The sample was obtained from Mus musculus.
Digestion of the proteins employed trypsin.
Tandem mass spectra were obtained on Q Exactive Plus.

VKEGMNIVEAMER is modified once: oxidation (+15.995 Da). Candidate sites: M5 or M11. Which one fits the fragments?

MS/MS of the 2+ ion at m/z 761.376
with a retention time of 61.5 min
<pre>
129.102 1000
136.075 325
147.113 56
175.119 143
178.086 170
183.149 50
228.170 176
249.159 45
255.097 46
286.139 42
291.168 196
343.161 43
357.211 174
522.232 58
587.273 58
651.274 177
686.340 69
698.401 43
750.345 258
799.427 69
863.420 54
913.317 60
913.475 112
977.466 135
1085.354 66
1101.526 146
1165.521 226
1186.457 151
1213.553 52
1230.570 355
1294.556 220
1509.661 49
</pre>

The site is M11, and the peptide is written VKEGMNIVEAM[Oxidation]ER. Fits M11, not M5: y_5 at 651.274, y_6 at 750.345 and y_8 at 977.466.

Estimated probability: 99%
Peak identities: y_1 (175.119); b_2 (228.170); b_3 (357.211); y_4 (522.232); y_5-CH4SO (587.273); y_5 (651.274); y_6-CH4SO (686.340); y_6 (750.345); y_7-CH4SO (799.427); y_7 (863.420); y_8-CH4SO (913.475); y_8 (977.466); y_10-CH4SO (1101.526); y_10 (1165.521); y_11-CH4SO (1230.570); y_11 (1294.556)